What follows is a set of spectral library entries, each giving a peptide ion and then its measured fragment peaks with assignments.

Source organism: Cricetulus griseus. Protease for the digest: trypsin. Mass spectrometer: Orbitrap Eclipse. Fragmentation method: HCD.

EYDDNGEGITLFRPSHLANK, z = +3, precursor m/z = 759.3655
m/z 185.056 | relInt 5
m/z 202.085 | relInt 6
m/z 226.118 | relInt 7
m/z 247.107 | relInt 75
m/z 261.155 | relInt 21 | label y2
m/z 265.118 | relInt 73 | label a2
m/z 275.101 | relInt 33 | label b2-H2O
m/z 293.113 | relInt 10 | label b2
m/z 332.191 | relInt 18 | label y3
m/z 345.104 | relInt 6 | label internal-DDN
m/z 390.127 | relInt 22 | label b3-H2O
m/z 445.277 | relInt 10 | label y4
m/z 459.149 | relInt 6
m/z 487.146 | relInt 5
m/z 496.136 | relInt 5
m/z 505.153 | relInt 5 | label b4-H2O
m/z 518.227 | relInt 6
m/z 535.295 | relInt 7 | label y9^2+
m/z 574.172 | relInt 6
m/z 591.842 | relInt 14 | label y10^2+
m/z 633.850 | relInt 6 | label y11-NH3^2+
m/z 642.363 | relInt 56 | label y11^2+
m/z 646.236 | relInt 10
m/z 654.859 | relInt 8
m/z 658.204 | relInt 5
m/z 676.222 | relInt 13 | label b6-H2O
m/z 698.905 | relInt 12 | label y12^2+
m/z 718.413 | relInt 6 | label y13-H2O^2+
m/z 718.905 | relInt 11 | label y13-NH3^2+
m/z 727.416 | relInt 100 | label y13^2+
m/z 731.330 | relInt 8
m/z 741.365 | relInt 11
m/z 741.686 | relInt 8
m/z 747.373 | relInt 8
m/z 747.693 | relInt 8
m/z 750.376 | relInt 8
m/z 766.412 | relInt 15 | label y7
m/z 782.933 | relInt 7 | label y14-H2O^2+
m/z 791.937 | relInt 29 | label y14^2+
m/z 797.427 | relInt 11
m/z 811.941 | relInt 10 | label y15-NH3^2+
m/z 820.448 | relInt 85 | label y15^2+
m/z 860.441 | relInt 7
m/z 868.953 | relInt 20 | label y16-NH3^2+
m/z 877.472 | relInt 41 | label y16^2+
m/z 917.460 | relInt 6
m/z 919.943 | relInt 6
m/z 922.520 | relInt 7 | label y8
m/z 926.467 | relInt 18 | label y17-NH3^2+
m/z 928.441 | relInt 8
m/z 934.983 | relInt 37 | label y17^2+
m/z 974.977 | relInt 6
m/z 975.478 | relInt 10
m/z 983.484 | relInt 7 | label y18-H2O^2+
m/z 983.979 | relInt 26 | label y18-NH3^2+
m/z 992.495 | relInt 74 | label y18^2+
m/z 1069.579 | relInt 9 | label y9
m/z 1074.539 | relInt 5
m/z 1117.552 | relInt 6
m/z 1182.687 | relInt 7 | label y10
m/z 1283.704 | relInt 16 | label y11
m/z 1284.727 | relInt 8
m/z 1308.686 | relInt 6
m/z 1453.829 | relInt 5 | label y13
Est. probability: 99%

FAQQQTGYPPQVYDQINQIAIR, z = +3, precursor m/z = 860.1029
m/z 212.138 | relInt 10
m/z 225.123 | relInt 4
m/z 226.119 | relInt 9 | label internal-PQ
m/z 242.149 | relInt 10 | label internal-QI
m/z 257.123 | relInt 7 | label internal-QQ
m/z 288.202 | relInt 9 | label y2
m/z 323.171 | relInt 23 | label internal-PPQ
m/z 325.186 | relInt 4 | label internal-PQV
m/z 359.239 | relInt 20 | label y3
m/z 394.243 | relInt 6
m/z 407.155 | relInt 5 | label internal-YDQ
m/z 422.241 | relInt 13 | label internal-PPQV
m/z 427.218 | relInt 5
m/z 472.322 | relInt 10 | label y4
m/z 475.228 | relInt 4 | label b4
m/z 585.299 | relInt 8 | label internal-PPQVY
m/z 588.786 | relInt 4
m/z 603.282 | relInt 4 | label b5
m/z 665.285 | relInt 8
m/z 668.306 | relInt 4
m/z 700.329 | relInt 14 | label internal-PPQVYD
m/z 704.335 | relInt 6 | label b6
m/z 714.424 | relInt 36 | label y6
m/z 717.347 | relInt 5
m/z 759.883 | relInt 6
m/z 761.349 | relInt 8 | label b7
m/z 779.417 | relInt 8 | label y13^2+
m/z 780.308 | relInt 14
m/z 796.365 | relInt 6
m/z 819.440 | relInt 9 | label y14-NH3^2+
m/z 827.521 | relInt 18
m/z 827.946 | relInt 100 | label y14^2+
m/z 851.413 | relInt 6
m/z 857.932 | relInt 8
m/z 858.432 | relInt 25
m/z 879.382 | relInt 16
m/z 889.385 | relInt 6
m/z 896.430 | relInt 5
m/z 906.406 | relInt 16 | label b8-H2O
m/z 907.401 | relInt 16
m/z 908.457 | relInt 8
m/z 924.419 | relInt 33 | label b8
m/z 938.527 | relInt 7
m/z 946.497 | relInt 5
m/z 955.566 | relInt 20 | label y8
m/z 956.582 | relInt 9
m/z 965.489 | relInt 6
m/z 992.473 | relInt 5
m/z 1021.502 | relInt 5
m/z 1039.503 | relInt 7
m/z 1070.592 | relInt 33 | label y9
m/z 1132.564 | relInt 4
m/z 1168.567 | relInt 12
m/z 1176.559 | relInt 5
m/z 1177.547 | relInt 4
m/z 1216.609 | relInt 5
m/z 1233.653 | relInt 38 | label y10
m/z 1332.716 | relInt 15 | label y11
m/z 1390.655 | relInt 4
m/z 1405.661 | relInt 4
m/z 1557.840 | relInt 9 | label y13
m/z 1586.642 | relInt 5
m/z 1715.848 | relInt 14
m/z 1717.866 | relInt 6
Est. probability: 99%